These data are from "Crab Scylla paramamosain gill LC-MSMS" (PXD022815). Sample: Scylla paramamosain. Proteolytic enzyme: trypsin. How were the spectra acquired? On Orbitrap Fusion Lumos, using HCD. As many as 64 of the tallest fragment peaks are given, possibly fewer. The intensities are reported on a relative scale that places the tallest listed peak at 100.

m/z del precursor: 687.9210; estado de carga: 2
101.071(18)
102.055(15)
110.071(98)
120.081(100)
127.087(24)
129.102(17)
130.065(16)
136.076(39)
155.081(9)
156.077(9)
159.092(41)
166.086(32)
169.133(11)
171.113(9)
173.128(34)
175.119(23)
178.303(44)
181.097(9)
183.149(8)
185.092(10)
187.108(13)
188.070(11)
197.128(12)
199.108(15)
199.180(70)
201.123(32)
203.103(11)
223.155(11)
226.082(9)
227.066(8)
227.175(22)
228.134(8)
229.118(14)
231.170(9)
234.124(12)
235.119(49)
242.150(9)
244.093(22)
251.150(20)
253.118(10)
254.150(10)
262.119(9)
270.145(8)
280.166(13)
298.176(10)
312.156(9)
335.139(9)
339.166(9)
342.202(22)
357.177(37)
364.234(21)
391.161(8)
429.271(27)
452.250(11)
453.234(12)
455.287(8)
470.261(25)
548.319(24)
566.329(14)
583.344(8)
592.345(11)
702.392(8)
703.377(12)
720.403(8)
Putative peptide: LLQDILIHPTVL
Probability: 0.99
Close rivals: -
Precursor error: -0.6 ppm | Share of listed intensity explained: 35% | Protein match: Laminin subunit gamma-1 (O3P69_006102, A0AAW0U5X4) | Location: 1089-1100 | Taxon: Scylla paramamosain | Specificity: one end was not made by the enzyme
Identified fragments: 101.07 imm(Q), 110.07 imm(H), 199.18 a2, 227.18 b2, 231.17 y2, 280.17 int. PTV-18, 298.18 int. PTV, 342.20 int. DIL, 357.18 int. LQD, 364.23 int. LIH, 429.27 y4, 452.25 b4-18, 453.23 b4-17, 455.29 int. DILI, 470.26 b4, 548.32 y5-18, 566.33 y5, 583.34 b5